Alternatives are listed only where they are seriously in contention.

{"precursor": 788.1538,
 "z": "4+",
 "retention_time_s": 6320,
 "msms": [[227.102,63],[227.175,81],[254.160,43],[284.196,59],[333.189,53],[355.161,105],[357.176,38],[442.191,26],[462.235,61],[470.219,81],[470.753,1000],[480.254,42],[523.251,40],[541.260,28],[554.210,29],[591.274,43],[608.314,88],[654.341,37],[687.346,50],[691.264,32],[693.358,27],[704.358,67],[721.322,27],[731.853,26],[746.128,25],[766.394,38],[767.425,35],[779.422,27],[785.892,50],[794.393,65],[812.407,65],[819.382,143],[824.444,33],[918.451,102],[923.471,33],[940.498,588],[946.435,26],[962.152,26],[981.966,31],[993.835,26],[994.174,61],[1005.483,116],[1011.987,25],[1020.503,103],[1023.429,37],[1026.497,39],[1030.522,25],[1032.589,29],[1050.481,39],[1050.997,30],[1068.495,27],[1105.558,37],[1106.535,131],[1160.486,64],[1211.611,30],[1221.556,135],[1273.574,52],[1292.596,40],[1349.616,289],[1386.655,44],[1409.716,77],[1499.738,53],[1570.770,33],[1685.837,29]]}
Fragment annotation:
y7++	470.75
y7	940.50
internal PEQ	355.16
internal PRPEQ	608.31
internal LL	227.18
y12	1409.72
internal PRPEQW	794.39
internal PE	227.10
y7-NH3++	462.24
y26+++ iso1	994.17
y2	333.19
y5	687.35
internal PR	254.16
internal PRPE	480.25
y18++	1050.48
b20++	1105.56
internal PEQSVL	654.34
b7	824.44
y7-NH3	923.47
y17++	981.97
y10	1211.61
internal PEQSV	541.26
b6-H2O	693.36
y16++	946.44
internal PEQS	442.19
y26+++	993.84
ID: (+57.02)-IPEQSVLLLHAC(+57.02)AHNPTGVDPRPEQWK (0.25); else IPEQSVLLLH(+57.02)AC(+57.02)AHNPTGVDPRPEQWK (0.05); else none of these (0.70)

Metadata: The analysed material came from Mus musculus. Sample details: genotype: wild type. The sample was digested using trypsin. Precursors were fragmented using HCD; instrument: Q Exactive Plus.